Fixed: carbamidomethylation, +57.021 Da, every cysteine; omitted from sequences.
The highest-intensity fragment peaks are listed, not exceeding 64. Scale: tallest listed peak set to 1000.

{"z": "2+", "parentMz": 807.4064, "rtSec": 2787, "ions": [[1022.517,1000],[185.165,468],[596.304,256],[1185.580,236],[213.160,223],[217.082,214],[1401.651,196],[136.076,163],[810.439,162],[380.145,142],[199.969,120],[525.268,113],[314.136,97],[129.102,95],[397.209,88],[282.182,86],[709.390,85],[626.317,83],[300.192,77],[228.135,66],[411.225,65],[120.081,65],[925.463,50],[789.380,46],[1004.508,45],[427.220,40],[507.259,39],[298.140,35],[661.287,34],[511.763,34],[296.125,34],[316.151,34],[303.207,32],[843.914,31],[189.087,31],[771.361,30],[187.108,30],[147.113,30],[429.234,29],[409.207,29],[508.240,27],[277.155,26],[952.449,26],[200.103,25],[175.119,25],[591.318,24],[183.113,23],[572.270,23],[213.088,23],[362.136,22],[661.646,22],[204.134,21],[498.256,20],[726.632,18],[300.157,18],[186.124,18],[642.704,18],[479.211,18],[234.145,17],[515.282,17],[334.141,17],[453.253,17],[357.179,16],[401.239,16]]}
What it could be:
1) IVSEYPDTIAQYSK, 0.99
Chemical formula: C73H112N16O25; Error: -0.1 ppm; Explained intensity: 85%; Backbone bonds with an ion: 12 of 13; Measured neutral mass: 1612.798 Da; Residues the ladder does not order: I1-V2
Labelled peaks: 129.102 -> y1-H2O | 136.076 -> immonium Y | 147.113 -> y1 | 185.165 -> a2 | 187.108 -> internal VS | 189.087 -> internal SE-CO | 200.103 -> internal AQ | 213.088 -> internal PD | 213.160 -> b2 | 217.082 -> internal SE | 234.145 -> y2 | 282.182 -> b3-H2O | 296.125 -> internal PDT-H2O | 298.140 -> internal VSE-H2O | 300.192 -> b3 | 314.136 -> internal PDT | 316.151 -> internal VSE | 362.136 -> internal SEY-H2O | 380.145 -> internal SEY | 397.209 -> y3 | 401.239 -> a4 | 411.225 -> b4-H2O | 427.220 -> internal PDTI | 429.234 -> b4 | 479.211 -> internal VSEY | 498.256 -> internal PDTIA | 507.259 -> y4-H2O | 508.240 -> y4-NH3 | 511.763 -> y9^2 | 525.268 -> y4 | 596.304 -> y5 | 626.317 -> internal PDTIAQ | 709.390 -> y6 | 810.439 -> y7 | 925.463 -> y8 | 1004.508 -> y9-H2O | 1022.517 -> y9 | 1185.580 -> y10 | 1401.651 -> y12

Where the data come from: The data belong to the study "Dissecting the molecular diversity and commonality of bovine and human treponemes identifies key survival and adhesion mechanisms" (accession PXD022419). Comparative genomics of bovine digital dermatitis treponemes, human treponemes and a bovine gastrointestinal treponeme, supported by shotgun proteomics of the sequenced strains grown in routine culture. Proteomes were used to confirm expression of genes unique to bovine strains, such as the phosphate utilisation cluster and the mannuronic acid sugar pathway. Proteolytic enzyme: trypsin. MS used: Q Exactive.